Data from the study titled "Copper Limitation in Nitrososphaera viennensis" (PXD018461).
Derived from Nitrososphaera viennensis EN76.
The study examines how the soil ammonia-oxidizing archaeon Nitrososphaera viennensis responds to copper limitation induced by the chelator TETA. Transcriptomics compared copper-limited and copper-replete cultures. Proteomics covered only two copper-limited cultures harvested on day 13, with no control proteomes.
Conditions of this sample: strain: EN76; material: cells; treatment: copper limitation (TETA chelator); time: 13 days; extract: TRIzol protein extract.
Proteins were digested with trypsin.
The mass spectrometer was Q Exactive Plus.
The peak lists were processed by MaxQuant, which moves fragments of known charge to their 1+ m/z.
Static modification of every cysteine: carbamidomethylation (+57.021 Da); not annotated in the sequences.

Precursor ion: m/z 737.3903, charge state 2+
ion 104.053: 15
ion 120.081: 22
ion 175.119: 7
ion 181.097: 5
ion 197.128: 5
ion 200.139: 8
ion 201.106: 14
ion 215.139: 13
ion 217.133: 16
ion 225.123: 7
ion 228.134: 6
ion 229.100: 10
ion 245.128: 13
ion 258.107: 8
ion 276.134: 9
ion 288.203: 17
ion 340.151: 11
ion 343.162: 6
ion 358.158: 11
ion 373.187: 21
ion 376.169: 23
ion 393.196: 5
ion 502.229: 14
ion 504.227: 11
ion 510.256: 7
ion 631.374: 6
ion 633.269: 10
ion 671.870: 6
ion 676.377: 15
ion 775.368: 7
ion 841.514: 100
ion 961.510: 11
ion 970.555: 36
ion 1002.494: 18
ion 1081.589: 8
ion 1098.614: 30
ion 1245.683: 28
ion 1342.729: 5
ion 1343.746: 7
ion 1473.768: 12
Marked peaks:
175.119: y1
288.203: y2
631.374: y5
841.514: y7
970.555: y8
1098.614: y9
1245.683: y10
1342.729: y11
671.870: y11++
229.100: b2
376.169: b3
504.227: b4
633.269: b5
1081.589: y9-NH3
358.158: b3-H2O
201.106: a2
1473.768: prec
197.128: int LT-H2O
215.139: int LT
217.133: int PF-CO
245.128: int PF
258.107: int QE
276.134: int FQ
373.187: int PFQ
502.229: int PFQE
104.053: immonium M
120.081: immonium F
Matches: {"MPFQEPLTLELR": "very strong, 99%"}
Modifications: none
Error: -2.5 ppm
Explained intensity: 81%
Bond coverage: 8 of 11
Neutral mass: 1472.766 Da